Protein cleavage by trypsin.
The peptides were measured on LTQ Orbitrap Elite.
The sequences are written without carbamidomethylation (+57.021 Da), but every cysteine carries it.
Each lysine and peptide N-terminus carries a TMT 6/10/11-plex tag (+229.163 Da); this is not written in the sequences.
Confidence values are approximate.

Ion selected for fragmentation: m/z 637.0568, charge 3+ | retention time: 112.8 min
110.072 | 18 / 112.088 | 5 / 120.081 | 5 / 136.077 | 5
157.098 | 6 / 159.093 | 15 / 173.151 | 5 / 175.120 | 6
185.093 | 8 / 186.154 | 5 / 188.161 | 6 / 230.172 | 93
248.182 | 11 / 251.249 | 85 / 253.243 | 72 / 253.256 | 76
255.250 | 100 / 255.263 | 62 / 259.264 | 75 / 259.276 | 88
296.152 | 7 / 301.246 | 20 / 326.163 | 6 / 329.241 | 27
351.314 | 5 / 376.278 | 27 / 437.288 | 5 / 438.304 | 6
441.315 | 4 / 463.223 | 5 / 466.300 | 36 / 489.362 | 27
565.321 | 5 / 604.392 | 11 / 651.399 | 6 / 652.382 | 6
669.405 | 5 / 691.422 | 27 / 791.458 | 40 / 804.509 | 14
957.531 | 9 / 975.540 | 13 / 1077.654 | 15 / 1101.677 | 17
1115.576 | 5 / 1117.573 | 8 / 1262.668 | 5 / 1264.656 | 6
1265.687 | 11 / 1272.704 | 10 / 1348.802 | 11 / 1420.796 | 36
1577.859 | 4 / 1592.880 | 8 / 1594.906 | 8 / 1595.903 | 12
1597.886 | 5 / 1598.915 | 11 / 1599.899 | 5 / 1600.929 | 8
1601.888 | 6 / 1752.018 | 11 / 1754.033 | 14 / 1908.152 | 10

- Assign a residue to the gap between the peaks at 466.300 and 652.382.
  The interval measures 186.082 and matches tryptophan (W), residue mass 186.079.

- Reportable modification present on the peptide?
  No.

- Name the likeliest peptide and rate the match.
  VHWRPSIISDLK (0.99)

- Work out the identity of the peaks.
  110.072 H immonium | 112.088 R-NH3 immonium | 159.093 W immonium | 230.172 cleaved tag | 301.246 a1 | 329.241 b1 | 376.278 y1 | 438.304 a2 | 466.300 b2 | 489.362 y2 | 604.392 y3 | 652.382 b3 | 691.422 y4 | 791.458 b4-NH3 | 804.509 y5 | 975.540 b6-NH3 | 1101.677 y8 | 1420.796 b10

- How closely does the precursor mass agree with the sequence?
  With a calculated m/z of 637.0523, the error comes to +7.0 ppm.

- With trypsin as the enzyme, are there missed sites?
  None.

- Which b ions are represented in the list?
  b1, b2, b3 and b10.